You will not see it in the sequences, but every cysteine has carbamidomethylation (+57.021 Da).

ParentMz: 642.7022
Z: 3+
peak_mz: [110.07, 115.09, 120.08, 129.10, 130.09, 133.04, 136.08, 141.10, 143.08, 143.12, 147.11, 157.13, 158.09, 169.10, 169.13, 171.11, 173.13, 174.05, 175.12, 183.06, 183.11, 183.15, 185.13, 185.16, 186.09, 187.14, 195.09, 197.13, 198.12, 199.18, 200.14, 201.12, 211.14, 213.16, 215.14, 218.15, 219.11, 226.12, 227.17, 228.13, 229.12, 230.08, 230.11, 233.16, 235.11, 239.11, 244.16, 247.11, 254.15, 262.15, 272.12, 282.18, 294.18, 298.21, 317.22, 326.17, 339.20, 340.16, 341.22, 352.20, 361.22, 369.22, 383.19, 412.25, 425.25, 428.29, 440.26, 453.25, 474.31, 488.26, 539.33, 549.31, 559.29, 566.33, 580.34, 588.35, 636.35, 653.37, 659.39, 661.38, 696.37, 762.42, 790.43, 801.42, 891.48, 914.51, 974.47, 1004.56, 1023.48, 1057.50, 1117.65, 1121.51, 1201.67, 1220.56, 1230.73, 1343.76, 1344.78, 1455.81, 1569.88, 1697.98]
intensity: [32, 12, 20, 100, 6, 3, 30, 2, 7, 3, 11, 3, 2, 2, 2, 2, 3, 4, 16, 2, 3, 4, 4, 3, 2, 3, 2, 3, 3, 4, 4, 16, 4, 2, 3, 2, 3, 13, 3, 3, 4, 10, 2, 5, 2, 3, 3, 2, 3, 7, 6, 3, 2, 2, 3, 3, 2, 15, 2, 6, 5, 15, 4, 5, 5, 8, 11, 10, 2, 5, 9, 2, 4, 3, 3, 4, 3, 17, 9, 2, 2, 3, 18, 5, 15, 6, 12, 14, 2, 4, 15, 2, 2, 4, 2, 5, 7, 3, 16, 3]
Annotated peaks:
mz,ion
110.07,immonium H
790.43,y7
653.37,y6
1569.88,y14
175.12,y1
201.12,a2
891.48,y8
369.22,y3
340.16,int(PQN)
1117.65,y10
1004.56,y9
440.26,y4
453.25,int(PQNI)
539.33,y5
1344.78,y12
352.20,y3-NH3
229.12,b2
1697.98,y15
636.35,y6-NH3
566.33,int(PQNIL)
1455.81,y13-NH3
1230.73,y11
696.37,b6
158.09,y1-NH3
339.20,b3-H2O
341.22,int(NIL)
Shortlist: {"DLKPQNILLTHNVAPPR": "99%"}
Mods: none
Elemental formula: C86H144N26O24
Precursor error: +0.0 ppm
Bonds covered: 13 of 16
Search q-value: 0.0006

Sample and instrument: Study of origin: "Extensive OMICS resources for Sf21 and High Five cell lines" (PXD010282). Organisms in this study: Spodoptera frugiperda and Trichoplusia ni. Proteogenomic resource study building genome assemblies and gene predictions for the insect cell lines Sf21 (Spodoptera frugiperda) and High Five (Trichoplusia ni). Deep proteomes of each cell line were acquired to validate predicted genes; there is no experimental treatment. Recorded for this sample: strain: Sf21; material: cells; extract: tryptic peptides, high pH reversed-phase prefractionated; method: MaxQuant Andromeda peak list, HCD FTMS. Proteolytic enzyme: trypsin. Fragment peaks have been charge-reduced to 1+ wherever their charge could be determined.